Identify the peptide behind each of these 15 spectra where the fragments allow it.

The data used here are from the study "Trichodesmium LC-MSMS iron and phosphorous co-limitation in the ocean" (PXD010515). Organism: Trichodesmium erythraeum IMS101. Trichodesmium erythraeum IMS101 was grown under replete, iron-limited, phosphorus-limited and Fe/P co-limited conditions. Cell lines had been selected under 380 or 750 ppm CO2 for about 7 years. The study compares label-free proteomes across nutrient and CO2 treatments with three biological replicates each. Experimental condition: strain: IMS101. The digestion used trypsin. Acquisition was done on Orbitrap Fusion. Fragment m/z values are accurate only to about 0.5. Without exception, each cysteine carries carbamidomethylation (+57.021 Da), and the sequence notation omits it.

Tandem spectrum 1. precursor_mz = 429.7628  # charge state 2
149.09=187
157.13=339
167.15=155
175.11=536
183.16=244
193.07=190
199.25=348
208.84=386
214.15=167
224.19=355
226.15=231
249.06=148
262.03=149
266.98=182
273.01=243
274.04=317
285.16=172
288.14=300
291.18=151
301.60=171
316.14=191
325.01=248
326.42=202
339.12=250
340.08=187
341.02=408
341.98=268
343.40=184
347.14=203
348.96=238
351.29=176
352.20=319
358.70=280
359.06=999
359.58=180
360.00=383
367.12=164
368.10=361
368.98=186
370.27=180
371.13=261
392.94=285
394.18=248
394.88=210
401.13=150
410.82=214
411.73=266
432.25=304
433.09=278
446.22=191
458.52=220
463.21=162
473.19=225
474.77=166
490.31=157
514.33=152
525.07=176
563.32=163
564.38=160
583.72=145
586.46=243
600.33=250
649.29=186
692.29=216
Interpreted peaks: none made
Leading candidate: no confident match

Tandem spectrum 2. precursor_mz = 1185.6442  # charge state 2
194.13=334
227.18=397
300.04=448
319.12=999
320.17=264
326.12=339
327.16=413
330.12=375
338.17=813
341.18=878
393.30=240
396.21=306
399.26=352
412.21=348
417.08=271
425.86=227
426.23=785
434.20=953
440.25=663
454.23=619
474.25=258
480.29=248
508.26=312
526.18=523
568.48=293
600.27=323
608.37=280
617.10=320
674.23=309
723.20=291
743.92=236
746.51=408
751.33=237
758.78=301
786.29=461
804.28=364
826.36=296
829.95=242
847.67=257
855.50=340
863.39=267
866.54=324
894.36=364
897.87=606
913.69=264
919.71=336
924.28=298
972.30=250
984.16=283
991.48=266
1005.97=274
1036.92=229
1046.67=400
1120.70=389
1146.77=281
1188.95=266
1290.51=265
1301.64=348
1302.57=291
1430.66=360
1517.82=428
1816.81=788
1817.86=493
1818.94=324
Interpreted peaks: none made
Leading candidate: unidentified

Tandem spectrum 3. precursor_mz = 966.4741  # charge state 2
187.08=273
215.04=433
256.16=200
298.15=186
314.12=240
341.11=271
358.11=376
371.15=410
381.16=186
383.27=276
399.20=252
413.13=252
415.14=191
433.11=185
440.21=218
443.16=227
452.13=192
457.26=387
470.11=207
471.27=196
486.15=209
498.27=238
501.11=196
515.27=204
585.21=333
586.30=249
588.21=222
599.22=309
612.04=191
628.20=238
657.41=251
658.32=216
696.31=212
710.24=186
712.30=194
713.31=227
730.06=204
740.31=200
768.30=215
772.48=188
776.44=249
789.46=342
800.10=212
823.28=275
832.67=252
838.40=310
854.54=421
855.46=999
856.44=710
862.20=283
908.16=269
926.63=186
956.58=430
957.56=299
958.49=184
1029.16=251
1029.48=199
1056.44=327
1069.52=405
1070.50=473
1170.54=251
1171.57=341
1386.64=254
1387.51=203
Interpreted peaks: none made
Leading candidate: unidentified

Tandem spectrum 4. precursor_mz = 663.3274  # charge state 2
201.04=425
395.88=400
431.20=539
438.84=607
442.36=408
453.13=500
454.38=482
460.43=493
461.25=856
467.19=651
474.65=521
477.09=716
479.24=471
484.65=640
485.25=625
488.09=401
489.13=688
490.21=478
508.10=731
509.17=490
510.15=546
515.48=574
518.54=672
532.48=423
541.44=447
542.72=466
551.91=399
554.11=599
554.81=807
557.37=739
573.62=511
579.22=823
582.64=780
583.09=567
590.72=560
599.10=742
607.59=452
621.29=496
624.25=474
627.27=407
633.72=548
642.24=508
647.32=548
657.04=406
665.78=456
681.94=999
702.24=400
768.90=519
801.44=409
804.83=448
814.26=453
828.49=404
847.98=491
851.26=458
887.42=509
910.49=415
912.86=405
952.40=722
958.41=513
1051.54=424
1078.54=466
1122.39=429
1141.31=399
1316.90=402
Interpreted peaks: none made
Leading candidate: not identified

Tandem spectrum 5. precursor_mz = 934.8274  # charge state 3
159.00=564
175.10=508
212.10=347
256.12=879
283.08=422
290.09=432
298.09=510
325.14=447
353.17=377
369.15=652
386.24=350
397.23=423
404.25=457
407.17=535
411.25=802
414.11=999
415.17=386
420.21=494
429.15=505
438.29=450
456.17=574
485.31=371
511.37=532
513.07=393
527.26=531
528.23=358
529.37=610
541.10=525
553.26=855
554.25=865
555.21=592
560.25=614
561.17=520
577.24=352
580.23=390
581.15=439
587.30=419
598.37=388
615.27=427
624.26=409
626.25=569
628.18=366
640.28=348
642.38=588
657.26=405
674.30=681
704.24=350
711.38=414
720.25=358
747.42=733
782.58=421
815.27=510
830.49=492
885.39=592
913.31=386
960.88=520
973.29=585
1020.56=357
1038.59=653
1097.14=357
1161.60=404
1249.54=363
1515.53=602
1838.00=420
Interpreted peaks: none made
Leading candidate: no reliable match

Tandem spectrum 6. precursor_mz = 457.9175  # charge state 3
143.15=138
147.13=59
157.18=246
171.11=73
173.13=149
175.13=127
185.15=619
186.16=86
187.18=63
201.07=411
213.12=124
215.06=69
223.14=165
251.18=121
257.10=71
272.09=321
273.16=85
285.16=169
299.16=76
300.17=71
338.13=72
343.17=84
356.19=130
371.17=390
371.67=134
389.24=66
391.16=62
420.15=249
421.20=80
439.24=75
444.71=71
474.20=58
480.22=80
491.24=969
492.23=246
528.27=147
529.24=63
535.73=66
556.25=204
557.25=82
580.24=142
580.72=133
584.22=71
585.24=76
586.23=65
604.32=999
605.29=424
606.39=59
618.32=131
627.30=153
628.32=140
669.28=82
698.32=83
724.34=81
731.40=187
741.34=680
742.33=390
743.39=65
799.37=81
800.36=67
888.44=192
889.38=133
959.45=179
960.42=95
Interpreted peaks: none made
Leading candidate: no confident match

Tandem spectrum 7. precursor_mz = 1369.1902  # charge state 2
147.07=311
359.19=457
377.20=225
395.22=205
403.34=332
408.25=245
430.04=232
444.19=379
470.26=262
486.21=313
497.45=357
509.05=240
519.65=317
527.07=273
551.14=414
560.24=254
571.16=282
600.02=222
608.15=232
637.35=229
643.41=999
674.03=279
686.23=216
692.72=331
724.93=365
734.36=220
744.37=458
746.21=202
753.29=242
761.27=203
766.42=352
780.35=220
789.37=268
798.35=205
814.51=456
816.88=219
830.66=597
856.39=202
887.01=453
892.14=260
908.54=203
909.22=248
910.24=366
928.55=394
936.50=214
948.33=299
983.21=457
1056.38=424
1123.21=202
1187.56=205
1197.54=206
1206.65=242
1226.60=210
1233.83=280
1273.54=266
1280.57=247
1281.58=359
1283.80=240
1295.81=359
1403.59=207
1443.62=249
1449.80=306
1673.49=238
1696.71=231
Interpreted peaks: none made
Leading candidate: no reliable match

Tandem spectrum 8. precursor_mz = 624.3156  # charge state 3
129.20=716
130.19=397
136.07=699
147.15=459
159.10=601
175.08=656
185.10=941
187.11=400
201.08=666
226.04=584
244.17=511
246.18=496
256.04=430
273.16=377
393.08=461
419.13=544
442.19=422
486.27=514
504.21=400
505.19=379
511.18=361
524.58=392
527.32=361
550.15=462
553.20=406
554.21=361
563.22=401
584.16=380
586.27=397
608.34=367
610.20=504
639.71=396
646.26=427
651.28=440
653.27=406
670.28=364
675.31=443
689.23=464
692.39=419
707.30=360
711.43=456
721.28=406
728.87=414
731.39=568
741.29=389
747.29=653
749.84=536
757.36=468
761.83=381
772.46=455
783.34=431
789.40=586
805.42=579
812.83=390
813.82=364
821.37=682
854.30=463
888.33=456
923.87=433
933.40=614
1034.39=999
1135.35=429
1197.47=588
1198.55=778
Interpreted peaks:
ion	m/z
y1 +R	175.08
y4 +EIS	504.21
y6 +GW	747.29
y8 +GE	933.40
y9 +T	1034.39
y10 +Y	1197.47
y12 2+ +DK	721.28
b7 2+	419.13
b10 2+ +TGE	563.22
b14 2+	805.42
a2	185.10
a3	256.04
Y immonium	136.07
W immonium	159.10
Leading candidate: VLAFDKYTGEGWEISR (65%)

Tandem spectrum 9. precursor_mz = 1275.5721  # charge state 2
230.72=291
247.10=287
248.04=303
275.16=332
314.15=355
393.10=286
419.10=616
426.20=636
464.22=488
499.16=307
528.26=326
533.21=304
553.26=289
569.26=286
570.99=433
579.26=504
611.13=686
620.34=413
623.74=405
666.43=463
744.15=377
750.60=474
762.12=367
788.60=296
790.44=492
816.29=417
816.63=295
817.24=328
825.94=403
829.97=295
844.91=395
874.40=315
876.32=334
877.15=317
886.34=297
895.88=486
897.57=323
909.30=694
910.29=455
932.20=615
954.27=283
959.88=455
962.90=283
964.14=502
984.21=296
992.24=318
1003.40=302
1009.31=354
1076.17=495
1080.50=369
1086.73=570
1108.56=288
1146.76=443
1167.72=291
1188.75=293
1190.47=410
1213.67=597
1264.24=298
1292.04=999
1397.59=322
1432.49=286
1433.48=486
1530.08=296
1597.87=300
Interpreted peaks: none made
Leading candidate: unknown

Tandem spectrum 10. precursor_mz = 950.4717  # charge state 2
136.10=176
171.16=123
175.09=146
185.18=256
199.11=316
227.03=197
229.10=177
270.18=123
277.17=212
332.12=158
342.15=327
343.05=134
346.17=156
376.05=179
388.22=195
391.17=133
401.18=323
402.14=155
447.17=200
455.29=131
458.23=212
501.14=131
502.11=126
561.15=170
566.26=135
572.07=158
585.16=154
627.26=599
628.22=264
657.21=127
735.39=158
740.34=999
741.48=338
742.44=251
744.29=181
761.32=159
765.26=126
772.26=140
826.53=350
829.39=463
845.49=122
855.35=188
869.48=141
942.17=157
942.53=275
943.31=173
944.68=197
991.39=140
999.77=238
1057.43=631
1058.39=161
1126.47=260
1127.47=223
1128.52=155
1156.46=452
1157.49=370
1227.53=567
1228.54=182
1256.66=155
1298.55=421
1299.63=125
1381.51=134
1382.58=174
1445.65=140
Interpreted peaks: none made
Leading candidate: unidentified

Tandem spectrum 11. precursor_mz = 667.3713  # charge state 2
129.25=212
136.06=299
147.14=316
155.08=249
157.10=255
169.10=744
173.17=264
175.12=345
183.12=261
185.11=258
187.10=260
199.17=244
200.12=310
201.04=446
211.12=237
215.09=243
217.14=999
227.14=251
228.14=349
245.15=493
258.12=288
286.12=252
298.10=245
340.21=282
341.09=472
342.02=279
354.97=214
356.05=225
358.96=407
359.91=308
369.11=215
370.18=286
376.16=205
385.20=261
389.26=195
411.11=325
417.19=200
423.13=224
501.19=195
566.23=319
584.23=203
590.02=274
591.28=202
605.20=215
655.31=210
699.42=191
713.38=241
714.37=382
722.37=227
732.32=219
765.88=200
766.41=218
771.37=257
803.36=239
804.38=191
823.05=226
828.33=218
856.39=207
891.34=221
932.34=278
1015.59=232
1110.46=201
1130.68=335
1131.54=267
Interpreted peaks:
ion	m/z
y1 +R	175.12
b2 +RA	228.14
b3 +L	341.09
b6 +NNY	732.32
y1-H2O	157.10
y2-NH3	215.09
b2-NH3	211.12
b6-H2O	714.37
a1	129.25
a2	200.12
Y immonium	136.06
Leading candidate: RALNNYKELGR (45%)

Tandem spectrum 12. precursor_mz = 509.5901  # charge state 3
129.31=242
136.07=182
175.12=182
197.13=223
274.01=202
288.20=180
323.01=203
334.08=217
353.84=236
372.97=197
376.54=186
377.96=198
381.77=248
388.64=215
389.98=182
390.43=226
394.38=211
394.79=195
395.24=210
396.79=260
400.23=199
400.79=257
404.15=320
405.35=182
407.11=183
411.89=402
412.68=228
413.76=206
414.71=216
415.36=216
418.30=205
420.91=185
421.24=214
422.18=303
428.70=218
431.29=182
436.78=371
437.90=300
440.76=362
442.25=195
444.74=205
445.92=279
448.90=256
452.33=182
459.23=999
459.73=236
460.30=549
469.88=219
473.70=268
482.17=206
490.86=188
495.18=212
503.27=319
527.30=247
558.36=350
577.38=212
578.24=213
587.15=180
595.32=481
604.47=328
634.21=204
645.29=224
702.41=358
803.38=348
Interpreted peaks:
ion	m/z
y1 +R	175.12
y2 +L	288.20
y4 +GN	459.23
y5 +V	558.36
y6 +S	645.29
y7 +G	702.41
y8 +T	803.38
b4	495.18
b5-H2O	578.24
Leading candidate: EIDHTQTGSVGNLR (99%)
Theoretical neutral mass: 1525.7485 Da
Intensity explained: 19%
Backbone bonds with an ion: 8 of 13
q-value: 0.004
Stretches of unproven order: E1-H4, T5-Q6, G11-N12

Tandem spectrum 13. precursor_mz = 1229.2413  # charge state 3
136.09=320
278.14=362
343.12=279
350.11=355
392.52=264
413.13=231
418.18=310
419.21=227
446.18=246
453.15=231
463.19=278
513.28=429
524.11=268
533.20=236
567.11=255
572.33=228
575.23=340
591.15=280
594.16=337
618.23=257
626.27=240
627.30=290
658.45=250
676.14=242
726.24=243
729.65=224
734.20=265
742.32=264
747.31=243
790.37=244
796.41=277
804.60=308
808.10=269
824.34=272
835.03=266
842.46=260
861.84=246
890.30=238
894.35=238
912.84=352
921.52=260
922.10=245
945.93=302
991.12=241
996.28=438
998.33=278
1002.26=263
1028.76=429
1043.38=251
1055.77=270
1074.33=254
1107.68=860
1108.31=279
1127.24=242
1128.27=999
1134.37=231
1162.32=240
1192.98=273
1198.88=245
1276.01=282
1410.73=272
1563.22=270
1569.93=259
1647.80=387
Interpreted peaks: none made
Leading candidate: no confident match

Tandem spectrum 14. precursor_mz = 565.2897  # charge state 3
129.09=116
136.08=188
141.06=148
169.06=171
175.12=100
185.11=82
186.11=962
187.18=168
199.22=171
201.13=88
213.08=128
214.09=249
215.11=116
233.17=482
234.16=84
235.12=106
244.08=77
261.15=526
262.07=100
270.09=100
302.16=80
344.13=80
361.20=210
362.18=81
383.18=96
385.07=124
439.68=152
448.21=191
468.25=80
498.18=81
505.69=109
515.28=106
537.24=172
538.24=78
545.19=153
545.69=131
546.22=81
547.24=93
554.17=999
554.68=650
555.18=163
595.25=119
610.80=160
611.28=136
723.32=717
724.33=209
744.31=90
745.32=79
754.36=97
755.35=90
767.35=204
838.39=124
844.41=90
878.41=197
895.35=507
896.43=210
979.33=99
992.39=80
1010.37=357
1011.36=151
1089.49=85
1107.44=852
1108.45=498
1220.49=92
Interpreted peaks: none made
Leading candidate: none found

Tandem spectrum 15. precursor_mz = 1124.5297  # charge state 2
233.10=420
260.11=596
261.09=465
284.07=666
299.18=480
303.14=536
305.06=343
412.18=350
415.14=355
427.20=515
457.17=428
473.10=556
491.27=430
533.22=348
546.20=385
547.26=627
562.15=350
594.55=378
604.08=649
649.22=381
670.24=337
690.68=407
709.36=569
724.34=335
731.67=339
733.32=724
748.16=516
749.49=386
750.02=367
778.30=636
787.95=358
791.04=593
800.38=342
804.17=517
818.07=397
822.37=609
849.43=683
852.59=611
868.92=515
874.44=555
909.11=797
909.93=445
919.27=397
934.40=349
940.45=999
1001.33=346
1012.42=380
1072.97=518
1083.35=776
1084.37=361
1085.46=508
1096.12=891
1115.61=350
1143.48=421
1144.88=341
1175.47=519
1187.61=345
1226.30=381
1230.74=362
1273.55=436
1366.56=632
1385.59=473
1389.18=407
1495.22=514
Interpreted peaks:
ion	m/z
y2 +LK	260.11
y4 +TW	547.26
y6 +NS	748.16
y7 +T	849.43
y9 +SF	1083.35
y13 2+	749.49
b4	491.27
b4-H2O	473.10
b5-H2O	604.08
a2	233.10
prec-H2O 2+	1115.61
y9 M+1	1084.37
Leading candidate: MEETMEITTVSFTNSTWLK (90%)
Theoretical neutral mass: 2247.0439 Da
Intensity explained: 20%
Backbone bonds with an ion: 7 of 18
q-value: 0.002
Stretches of unproven order: M1-T4, M5-E6, I7-V10, S11-F12, N14-S15, T16-W17, L18-K19